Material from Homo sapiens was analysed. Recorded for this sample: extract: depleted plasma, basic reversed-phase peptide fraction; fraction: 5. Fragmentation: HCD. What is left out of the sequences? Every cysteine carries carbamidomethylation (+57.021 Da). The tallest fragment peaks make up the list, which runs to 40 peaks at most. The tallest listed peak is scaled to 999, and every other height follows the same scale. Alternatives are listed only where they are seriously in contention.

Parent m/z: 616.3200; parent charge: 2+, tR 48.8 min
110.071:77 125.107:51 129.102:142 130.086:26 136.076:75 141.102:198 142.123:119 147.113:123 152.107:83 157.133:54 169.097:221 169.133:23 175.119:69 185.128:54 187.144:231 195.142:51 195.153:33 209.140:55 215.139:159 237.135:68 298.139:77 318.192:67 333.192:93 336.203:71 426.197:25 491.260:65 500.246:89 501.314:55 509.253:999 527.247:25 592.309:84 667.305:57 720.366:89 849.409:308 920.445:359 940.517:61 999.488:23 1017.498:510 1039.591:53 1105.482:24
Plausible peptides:
  LTPAEQTGTWK (very strong, 99%)
Mods: none; Molecular formula: C55H86N14O18; Bond coverage: 8 of 10; Taxon: Homo sapiens
Assignments:
| m/z | ion |
|---|---|
| 147.113 | y1 |
| 333.192 | y2 |
| 491.260 | y4 |
| 592.309 | y5 |
| 720.366 | y6 |
| 849.409 | y7 |
| 920.445 | y8 |
| 1017.498 | y9 |
| 509.253 | y9^2 |
| 215.139 | b2 |
| 129.102 | y1-H2O |
| 130.086 | y1-NH3 |
| 999.488 | y9-H2O |
| 500.246 | y9-H2O^2 |
| 187.144 | a2 |
| 141.102 | int(PA-CO) |
| 169.097 | int(PA) |
| 298.139 | int(PAE) |
| 426.197 | int(PAEQ) |
| 527.247 | int(PAEQT) |